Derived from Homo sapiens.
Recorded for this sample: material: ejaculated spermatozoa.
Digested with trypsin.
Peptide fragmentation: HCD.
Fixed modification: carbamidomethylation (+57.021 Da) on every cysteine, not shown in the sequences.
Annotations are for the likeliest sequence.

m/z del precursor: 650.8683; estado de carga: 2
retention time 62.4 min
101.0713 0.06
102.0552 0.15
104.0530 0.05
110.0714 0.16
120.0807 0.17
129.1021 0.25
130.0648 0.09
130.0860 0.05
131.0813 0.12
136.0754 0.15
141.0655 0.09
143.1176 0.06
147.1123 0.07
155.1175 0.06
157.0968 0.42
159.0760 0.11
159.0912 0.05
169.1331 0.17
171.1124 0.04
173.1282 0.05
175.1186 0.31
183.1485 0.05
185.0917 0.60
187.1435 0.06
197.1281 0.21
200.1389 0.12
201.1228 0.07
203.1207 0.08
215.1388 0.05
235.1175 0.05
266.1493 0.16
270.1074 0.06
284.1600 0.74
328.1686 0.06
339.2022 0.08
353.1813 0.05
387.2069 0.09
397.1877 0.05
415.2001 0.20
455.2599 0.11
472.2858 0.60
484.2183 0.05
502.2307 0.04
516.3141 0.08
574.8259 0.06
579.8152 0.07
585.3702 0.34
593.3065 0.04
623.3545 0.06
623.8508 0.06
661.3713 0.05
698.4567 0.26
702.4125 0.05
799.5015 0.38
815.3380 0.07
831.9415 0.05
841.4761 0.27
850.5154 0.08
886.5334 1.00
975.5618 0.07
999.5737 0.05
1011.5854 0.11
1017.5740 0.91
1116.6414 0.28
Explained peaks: 175.1186 y1 +R, 472.2858 y4 +PSL, 585.3702 y5 +L, 698.4567 y6 +L, 799.5015 y7 +T, 886.5334 y8 +S, 1017.5740 y9 +M, 1116.6414 y10 +V, 185.0917 b2 +SP, 284.1600 b3 +V, 415.2001 b4 +M, 502.2307 b5 +S, 455.2599 y4-NH3, 266.1493 b3-H2O, 397.1877 b4-H2O, 484.2183 b5-H2O, 157.0968 a2, 387.2069 a4, 169.1331 internal-PV-CO, 173.1282 internal-SL-CO, 187.1435 internal-TL-CO, 197.1281 internal-PV, 201.1228 internal-SL, 215.1388 internal-TL, 328.1686 internal-PVM, 104.0530 immonium M
Proposed peptides:
1) SPVMSTLLPSLR | confident, 99%
PTMs: none
Formula: C57H101N15O17S
Theoretical neutral mass: 1299.7221 Da
Precursor error: -0.0 ppm
Protein: Protein phosphatase 1 regulatory subunit 36 (PPP1R36, Q96LQ0)
Position in protein: 314-325
Protein's organism: Homo sapiens
Measured neutral mass: 1299.722 Da
Residues the ladder does not order: S1-P2, P9-L11